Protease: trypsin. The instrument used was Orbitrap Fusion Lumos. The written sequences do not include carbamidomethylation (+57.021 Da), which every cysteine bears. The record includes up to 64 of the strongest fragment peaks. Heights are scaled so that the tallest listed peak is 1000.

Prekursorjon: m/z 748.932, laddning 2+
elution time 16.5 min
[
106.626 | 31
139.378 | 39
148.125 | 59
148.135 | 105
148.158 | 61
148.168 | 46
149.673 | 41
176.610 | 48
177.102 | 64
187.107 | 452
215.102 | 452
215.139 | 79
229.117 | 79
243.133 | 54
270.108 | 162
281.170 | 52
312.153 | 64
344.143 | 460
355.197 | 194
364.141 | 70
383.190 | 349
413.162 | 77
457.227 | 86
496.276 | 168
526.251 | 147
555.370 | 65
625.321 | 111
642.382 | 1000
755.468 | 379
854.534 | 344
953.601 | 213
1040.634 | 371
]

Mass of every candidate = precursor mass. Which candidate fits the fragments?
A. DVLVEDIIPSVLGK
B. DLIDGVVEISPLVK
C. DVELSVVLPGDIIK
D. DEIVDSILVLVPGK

C - DVELSVVLPGDIIK. b and y ions that find a matching peak: 1 for A, 3 for B, 8 for C and 2 for D.

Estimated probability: 99%
Annotated peaks: y6 642.382, y7 755.468, y8 854.534, y9 953.601, y10 1040.634, b2 215.102, b3 344.143, b4 457.227, b5-H2O 526.251, b6-H2O 625.321, a2 187.107, internal-EL-CO 215.139, internal-VE 229.117, internal-EL 243.133, internal-PGD 270.108, internal-LPGD 383.190, internal-PGDII 496.276